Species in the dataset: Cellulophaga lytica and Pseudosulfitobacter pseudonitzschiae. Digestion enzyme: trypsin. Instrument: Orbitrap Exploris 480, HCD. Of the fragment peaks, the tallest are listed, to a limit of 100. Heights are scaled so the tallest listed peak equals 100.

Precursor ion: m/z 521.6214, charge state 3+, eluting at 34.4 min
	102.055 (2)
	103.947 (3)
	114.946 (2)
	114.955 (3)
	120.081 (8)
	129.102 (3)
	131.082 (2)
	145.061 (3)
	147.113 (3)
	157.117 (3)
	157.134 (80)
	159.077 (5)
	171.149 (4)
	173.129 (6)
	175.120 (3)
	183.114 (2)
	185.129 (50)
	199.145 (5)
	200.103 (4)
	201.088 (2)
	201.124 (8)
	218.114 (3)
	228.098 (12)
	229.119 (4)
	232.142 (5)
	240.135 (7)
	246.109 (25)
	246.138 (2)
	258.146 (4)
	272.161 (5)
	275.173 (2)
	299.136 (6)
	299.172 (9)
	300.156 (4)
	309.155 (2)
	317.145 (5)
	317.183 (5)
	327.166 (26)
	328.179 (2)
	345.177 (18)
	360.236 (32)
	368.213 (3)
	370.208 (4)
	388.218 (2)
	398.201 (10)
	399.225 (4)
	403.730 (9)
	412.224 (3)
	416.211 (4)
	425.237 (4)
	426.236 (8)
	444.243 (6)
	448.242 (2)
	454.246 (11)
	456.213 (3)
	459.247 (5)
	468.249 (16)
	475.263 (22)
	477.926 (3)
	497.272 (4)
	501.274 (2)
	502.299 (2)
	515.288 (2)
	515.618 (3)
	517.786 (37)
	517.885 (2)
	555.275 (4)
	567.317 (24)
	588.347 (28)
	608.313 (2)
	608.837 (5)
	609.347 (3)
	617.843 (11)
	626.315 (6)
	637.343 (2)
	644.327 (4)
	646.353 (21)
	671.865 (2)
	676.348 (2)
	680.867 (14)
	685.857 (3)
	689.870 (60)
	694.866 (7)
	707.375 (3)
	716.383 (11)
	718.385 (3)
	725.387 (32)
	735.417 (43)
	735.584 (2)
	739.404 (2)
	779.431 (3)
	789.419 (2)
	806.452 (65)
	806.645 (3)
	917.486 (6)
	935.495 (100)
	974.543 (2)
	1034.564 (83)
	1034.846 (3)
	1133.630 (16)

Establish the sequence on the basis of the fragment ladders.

The neutral mass calculated from the precursor m/z 521.6214 and charge 3+ is 1561.842 Da.

From the C-terminus, the y series, with water plus one proton (19.018) as its origin:
y1 175.120: +156.102 = R
y2 232.142: +57.022 = G
y3 360.236: +128.094 = K
y4 475.263: +115.027 = D
y5 588.347: +113.084 = L/I
y6 735.417: +147.070 = F
y7 806.452: +71.035 = A
y8 935.495: +129.043 = E
y9 1034.564: +99.069 = V
y10 1133.630: +99.066 = V
MH+ minus the last y ion: 429.22 = a stretch of undetermined residues

Starting from a proton (1.007), the b series reads from the N-terminus:
b2 185.129: +184.122 = a gap, perhaps A + L/I
b3 272.161: +87.032 = S

Given the precursor mass, the b ion at 272.161 and the y ion at 1133.630 break bonds that are 158.07 apart: a gap, perhaps A + S, or G + T

That gives (184.122 Da)S(158.07 Da)VVEAFLDKGR; these steps do not settle the rest. Read L as L or I.

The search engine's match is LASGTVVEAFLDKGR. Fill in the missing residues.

- LA: calculated 184.121, observed 184.122
- GT: calculated 158.069, observed 158.07
Its calculated mass is 1561.846 Da, and the precursor gives 1561.842.

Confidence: 90%
Ions assigned: y1+ (175.120), y2+ (232.142), y3+ (360.236), y4+ (475.263), y5+ (588.347), y6+ (735.417), y6++ (368.213), y7+ (806.452), y7++ (403.730), y8+ (935.495), y8++ (468.249), y9+ (1034.564), y9++ (517.786), y10+ (1133.630), y10++ (567.317), y11++ (617.843), y12++ (646.353), y13++ (689.870), y14++ (725.387), b2+ (185.129), b3+ (272.161), y6-NH3+ (718.385), y7-NH3+ (789.419), y8-H2O+ (917.486), y8-H2O++ (459.247), y11-H2O++ (608.837), y12-H2O++ (637.343), y13-H2O++ (680.867), y14-H2O++ (716.383), b5-H2O+ (412.224), b8-H2O+ (739.404), a2+ (157.134), prec-H2O+++ (515.618), int AS-CO (131.082), int SG (145.061), int AS (159.077), int VV-CO (171.149), int TV-CO (173.129), int TV-H2O (183.114), int VV (199.145), int EA (201.088), int TV (201.124), int SGT-H2O (228.098), int VE (229.119), int GTV-H2O (240.135), int SGT (246.109), int GTV (258.146), int VEA (300.156), int ASGT (317.145), int SGTV (345.177), int VVEA (399.225), E immonium (102.055), F immonium (120.081)